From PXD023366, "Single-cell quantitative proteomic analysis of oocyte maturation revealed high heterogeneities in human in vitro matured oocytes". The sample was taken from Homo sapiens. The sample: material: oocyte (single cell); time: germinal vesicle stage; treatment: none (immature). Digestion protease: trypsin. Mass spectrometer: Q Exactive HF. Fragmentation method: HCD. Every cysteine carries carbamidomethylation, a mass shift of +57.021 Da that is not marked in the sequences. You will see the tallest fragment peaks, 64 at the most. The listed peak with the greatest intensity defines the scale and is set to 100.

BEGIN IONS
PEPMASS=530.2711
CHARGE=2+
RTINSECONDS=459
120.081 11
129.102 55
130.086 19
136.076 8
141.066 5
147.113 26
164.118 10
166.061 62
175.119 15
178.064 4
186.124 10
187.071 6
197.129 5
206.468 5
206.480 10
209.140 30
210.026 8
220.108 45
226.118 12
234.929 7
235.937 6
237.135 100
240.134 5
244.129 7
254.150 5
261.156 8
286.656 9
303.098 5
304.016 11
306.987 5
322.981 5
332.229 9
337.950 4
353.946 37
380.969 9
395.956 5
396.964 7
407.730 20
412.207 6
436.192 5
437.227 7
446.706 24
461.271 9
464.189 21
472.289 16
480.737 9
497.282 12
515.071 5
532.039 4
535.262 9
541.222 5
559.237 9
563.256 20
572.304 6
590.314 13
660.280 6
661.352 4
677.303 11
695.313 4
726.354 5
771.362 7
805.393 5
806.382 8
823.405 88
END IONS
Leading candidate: VHPNDHVNK (confidence 99%)
Modifications: none | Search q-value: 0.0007 | Taxon: Homo sapiens | Cleavage: one end was not made by the enzyme | Stretches of unproven order: N4-D5, H6-V7
Fragment annotation: y1-H2O (129.10) | y1-NH3 (130.09) | y1 (147.11) | a2 (209.14) | b2 (237.14) | y2-NH3 (244.13) | y2 (261.16) | y7++ (412.21) | internal HPND (464.19) | y8++ (480.74) | y4 (497.28) | a5 (535.26) | b5 (563.26) | internal PNDHVN (677.30) | y6 (726.35) | y7-H2O (805.39) | y7-NH3 (806.38) | y7 (823.41)